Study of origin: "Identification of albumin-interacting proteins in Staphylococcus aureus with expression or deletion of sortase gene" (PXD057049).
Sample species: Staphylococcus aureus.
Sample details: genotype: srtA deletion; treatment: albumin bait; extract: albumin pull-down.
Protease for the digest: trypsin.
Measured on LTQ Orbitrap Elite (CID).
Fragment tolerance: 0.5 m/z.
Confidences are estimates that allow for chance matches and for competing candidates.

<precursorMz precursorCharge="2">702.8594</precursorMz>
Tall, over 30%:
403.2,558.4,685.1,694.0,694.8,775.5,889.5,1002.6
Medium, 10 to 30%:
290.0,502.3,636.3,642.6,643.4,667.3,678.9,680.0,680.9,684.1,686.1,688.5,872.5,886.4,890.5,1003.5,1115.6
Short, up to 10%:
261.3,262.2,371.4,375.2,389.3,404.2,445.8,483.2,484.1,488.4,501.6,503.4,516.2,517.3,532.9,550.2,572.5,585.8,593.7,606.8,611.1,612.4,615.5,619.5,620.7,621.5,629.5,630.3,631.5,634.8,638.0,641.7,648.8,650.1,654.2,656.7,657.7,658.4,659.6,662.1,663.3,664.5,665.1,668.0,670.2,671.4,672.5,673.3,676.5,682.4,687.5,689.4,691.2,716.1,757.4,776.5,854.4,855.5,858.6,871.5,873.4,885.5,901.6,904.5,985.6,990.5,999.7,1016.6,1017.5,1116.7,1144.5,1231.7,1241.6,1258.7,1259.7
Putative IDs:
* C[+71.0371]DILNSGELKNK 0.90
Chemical formula: C58H101N17O21S
Theoretical neutral mass: 1403.7079 Da
Matched intensity: 53%
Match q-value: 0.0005
Organism: Staphylococcus aureus
Marked peaks: y2 261.3, b2 290.0, a3 375.2, y3 389.3, b3 403.2, b3 13C 404.2, y4 502.3, b4 516.2, b4 13C 517.3, y10^2 558.4, b5-18 612.4, y5 631.5, y6-17 671.4, y6 688.5, p-18^2 694.0, y7 775.5, y7 13C 776.5, y8-18 871.5, y8-17 872.5, y8-17 13C 873.4, b8-18 885.5, b8-17 886.4, y8 889.5, y8 13C 890.5, y9-17 985.6, y9 1002.6, y9 13C 1003.5, b9 1016.6, b9 13C 1017.5, y10 1115.6, b10 1144.5, b11-17 1241.6, b11 1258.7